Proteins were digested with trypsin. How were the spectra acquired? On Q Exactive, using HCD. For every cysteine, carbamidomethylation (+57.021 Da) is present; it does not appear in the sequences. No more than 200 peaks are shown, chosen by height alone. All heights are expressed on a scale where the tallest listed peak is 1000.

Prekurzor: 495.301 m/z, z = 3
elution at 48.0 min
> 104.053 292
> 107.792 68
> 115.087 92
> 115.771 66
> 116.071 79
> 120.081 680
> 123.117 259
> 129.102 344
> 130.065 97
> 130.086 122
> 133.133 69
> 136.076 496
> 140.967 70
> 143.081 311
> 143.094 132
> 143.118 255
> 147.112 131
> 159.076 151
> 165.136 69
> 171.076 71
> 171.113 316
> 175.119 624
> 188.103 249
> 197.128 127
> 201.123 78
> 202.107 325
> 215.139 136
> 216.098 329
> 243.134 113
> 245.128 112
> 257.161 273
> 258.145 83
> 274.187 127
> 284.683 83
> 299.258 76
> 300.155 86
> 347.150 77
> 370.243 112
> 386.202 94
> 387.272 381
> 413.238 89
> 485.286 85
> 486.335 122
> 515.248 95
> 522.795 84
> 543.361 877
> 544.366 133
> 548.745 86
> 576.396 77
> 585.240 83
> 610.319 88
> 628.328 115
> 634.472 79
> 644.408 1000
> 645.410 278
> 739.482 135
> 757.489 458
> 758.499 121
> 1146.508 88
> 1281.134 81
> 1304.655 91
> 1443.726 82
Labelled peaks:
int(GI-CO): 143.118
int(TG): 159.076
int(GI): 171.113
y1: 175.119
a2: 188.103
int(LT-H2O): 197.128
int(LT): 215.139
b2: 216.098
int(IE): 243.134
a3: 245.128
y2-NH3: 257.161
int(TGV): 258.145
y2: 274.187
int(GIE): 300.155
y3-NH3: 370.243
b4: 386.202
y3: 387.272
int(GIEL): 413.238
y4: 486.335
b5: 515.248
y5: 543.361
y5 M+1: 544.366
b6-H2O: 610.319
b6: 628.328
y6: 644.408
y6 M+1: 645.410
y7-H2O: 739.482
y7: 757.489
y7 M+1: 758.499
Hits:
1. NTGIELVLTGVLVR, probability 99%
Theoretical neutral mass: 1482.8770 Da | Matched intensity: 59% | Bond coverage: 11 of 13 | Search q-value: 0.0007